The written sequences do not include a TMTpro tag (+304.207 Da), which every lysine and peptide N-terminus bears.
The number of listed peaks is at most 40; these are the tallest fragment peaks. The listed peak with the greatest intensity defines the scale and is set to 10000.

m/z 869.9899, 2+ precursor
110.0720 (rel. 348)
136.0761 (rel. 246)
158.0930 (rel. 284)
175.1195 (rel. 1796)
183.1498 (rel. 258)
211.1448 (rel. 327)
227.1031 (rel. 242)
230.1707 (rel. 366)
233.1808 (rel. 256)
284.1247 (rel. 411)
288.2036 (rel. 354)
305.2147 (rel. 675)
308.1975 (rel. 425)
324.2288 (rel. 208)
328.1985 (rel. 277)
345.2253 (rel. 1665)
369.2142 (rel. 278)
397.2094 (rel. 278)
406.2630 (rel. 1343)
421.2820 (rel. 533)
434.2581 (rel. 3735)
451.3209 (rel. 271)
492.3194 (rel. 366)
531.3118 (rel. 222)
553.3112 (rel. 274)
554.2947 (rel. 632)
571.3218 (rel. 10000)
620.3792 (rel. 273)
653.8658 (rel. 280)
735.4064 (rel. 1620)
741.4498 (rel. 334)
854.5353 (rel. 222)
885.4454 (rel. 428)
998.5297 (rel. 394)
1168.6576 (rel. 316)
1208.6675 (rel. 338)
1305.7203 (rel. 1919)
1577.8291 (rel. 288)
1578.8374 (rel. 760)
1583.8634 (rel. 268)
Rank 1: EPPLLAQDPEGIR
Confidence in the match: confident, 99%
Molecular formula: C71[13C]7H128N18[15N]2O24 | Calculated mass: 1737.9586 Da | Error: +3.8 ppm | Explained intensity: 85% | Backbone bonds with an ion: 8 of 12 | Protein match: Apolipoprotein A-V (Apoa5, Q8C7G5) | Location: 76-88 | Residues the ladder does not order: P3-L4, A6-D8, P9-E10
Assignments: {"158.0930": "y1-NH3", "175.1195": "y1", "183.1498": "int(PL-CO)", "211.1448": "int(PL)", "227.1031": "int(PE)", "284.1247": "int(PEG)", "288.2036": "y2", "305.2147": "whole tag", "308.1975": "int(PPL)", "324.2288": "int(PLL)", "328.1985": "y3-NH3", "345.2253": "y3", "397.2094": "int(PEGI)", "406.2630": "a1", "421.2820": "int(PPLL)", "434.2581": "b1", "492.3194": "int(PPLLA)", "531.3118": "b2", "553.3112": "y5-H2O", "554.2947": "y5-NH3", "571.3218": "y5", "620.3792": "int(PPLLAQ)", "741.4498": "b4", "854.5353": "b5", "885.4454": "y8", "998.5297": "y9", "1168.6576": "b8", "1208.6675": "y11", "1305.7203": "y12"}

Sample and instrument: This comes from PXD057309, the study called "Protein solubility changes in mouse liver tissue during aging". Source organism: Mus musculus. Conditions of this sample: run type: fraction series; material: liver; fraction: 22. Protein digestion was performed with trypsin. Data were collected with HCD fragmentation on Orbitrap Exploris 480.